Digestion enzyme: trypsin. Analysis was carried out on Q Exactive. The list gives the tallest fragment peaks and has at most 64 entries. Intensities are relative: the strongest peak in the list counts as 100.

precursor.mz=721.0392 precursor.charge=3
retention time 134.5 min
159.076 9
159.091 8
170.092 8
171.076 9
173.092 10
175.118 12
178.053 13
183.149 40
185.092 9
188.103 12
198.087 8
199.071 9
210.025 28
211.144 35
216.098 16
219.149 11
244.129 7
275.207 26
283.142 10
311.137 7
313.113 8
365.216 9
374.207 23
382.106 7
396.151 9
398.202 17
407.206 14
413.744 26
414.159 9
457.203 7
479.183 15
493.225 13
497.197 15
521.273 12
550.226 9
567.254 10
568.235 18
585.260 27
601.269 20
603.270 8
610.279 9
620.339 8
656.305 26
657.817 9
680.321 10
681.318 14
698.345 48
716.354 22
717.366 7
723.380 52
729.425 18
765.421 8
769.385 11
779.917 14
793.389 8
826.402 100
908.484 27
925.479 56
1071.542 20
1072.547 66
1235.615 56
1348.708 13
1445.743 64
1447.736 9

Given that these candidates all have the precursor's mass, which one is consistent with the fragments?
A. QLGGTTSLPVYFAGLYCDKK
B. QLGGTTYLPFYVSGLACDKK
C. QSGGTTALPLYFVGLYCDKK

Answer: C, QSGGTTALPLYFVGLYCDKK.

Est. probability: 99%
Fragment matches: 275.207: y2, 656.305: y5, 769.385: y6, 826.402: y7, 925.479: y8, 1072.547: y9, 1235.615: y10, 1445.743: y12, 723.380: y12²⁺, 779.917: y13²⁺, 216.098: b2, 603.270: b7, 716.354: b8, 198.087: b2-H2O, 199.071: b2-NH3, 313.113: b4-NH3, 414.159: b5-NH3, 585.260: b7-H2O, 698.345: b8-H2O, 908.484: b10-H2O, 1071.542: b11-H2O, 188.103: a2, 159.076: GT internal, 173.092: TA internal, 183.149: LP-CO internal, 211.144: LP internal, 244.129: DK internal, 283.142: YF-CO internal, 311.137: YF internal, 374.207: PLY internal, 382.106: YCD internal, 521.273: PLYF internal, 620.339: PLYFV internal